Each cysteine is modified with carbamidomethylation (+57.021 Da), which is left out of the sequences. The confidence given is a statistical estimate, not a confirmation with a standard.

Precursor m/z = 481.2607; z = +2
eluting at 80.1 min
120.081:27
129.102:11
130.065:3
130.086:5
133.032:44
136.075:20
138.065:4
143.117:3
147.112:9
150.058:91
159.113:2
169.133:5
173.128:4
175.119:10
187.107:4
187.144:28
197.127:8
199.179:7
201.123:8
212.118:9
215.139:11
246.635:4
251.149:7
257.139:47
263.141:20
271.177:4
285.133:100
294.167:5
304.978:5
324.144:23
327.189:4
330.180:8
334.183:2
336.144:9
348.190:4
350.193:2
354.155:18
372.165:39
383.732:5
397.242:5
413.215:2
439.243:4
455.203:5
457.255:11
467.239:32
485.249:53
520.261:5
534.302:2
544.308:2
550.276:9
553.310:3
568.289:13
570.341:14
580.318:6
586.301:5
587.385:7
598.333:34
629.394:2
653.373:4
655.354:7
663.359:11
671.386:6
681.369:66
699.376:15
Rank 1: HFSLLTIM
Match confidence: 99%
Mods: none
Chemical formula: C45H72N10O11S
Calculated monoisotopic mass: 960.5103 Da
Intensity explained: 69%
Neutral mass: 960.507 Da
Peptide ends: one end was not made by the enzyme
Residues the ladder does not order: H1-F2
Annotation: y1 (150.058) | y2 (263.141) | b2 (285.133) | b3 (372.165) | b4 (485.249) | b5 (598.333) | b6 (699.376) | b6++ (350.193) | b3-H2O (354.155) | b4-H2O (467.239) | b5-H2O (580.318) | b6-H2O (681.369) | a2 (257.139) | a4 (457.255) | a5 (570.341) | a6 (671.386) | internal SL-CO (173.128) | internal LT-CO (187.144) | internal LT-H2O (197.127) | internal SL (201.123) | internal LT (215.139) | internal FSL-H2O (330.180) | internal FSL (348.190) | imm F (120.081)

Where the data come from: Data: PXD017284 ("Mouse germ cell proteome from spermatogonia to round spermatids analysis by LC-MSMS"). The sample comes from Mus musculus. Sample conditions: material: male germ cells; fraction: fraction 5. The peptides result from digestion with trypsin. Recorded with HCD fragmentation (instrument: Q Exactive HF).